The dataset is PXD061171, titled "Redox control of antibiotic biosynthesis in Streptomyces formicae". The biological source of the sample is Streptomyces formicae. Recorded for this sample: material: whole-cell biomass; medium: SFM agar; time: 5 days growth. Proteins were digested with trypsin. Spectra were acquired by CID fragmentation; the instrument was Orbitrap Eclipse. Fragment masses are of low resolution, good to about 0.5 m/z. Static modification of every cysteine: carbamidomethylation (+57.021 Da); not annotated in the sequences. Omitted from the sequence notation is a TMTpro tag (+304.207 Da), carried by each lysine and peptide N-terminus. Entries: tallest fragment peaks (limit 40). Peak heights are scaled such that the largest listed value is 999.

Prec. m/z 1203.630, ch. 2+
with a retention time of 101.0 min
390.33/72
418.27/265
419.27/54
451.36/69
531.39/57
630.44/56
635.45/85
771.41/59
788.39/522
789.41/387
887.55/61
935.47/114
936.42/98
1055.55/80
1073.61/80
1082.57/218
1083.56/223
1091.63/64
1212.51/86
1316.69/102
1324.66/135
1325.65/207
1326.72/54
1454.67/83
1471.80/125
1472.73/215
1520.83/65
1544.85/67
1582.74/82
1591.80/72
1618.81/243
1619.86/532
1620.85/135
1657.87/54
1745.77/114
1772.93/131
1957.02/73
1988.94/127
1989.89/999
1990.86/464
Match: LPFYQEIEFFPPQQYR
Probability: 90%
Modified residues: only the fixed ones
Chemical formula: C111[13C]7H165N23[15N]2O29
Calculated monoisotopic mass: 2405.2381 Da
Matched intensity: 30%
Bond coverage: 3 of 15
Source protein: Putative sporulation-control protein (KY5_1696, A0A291Q5K7)
Location: 176-191
Residues the ladder does not order: P2-F9, P11-R16
Peak identities: 390.33 -> a1+ | 418.27 -> b1+ | 419.27 -> b1+ M+1 | 771.41 -> y6-NH3+ | 788.39 -> y6+ | 935.47 -> y7+ or b5-H2O+ | 1082.57 -> y8+ or b6+ | 1324.66 -> y10+ or b8+ | 1454.67 -> b9-NH3+ | 1471.80 -> b9+ | 1618.81 -> b10+ | 1988.94 -> y15+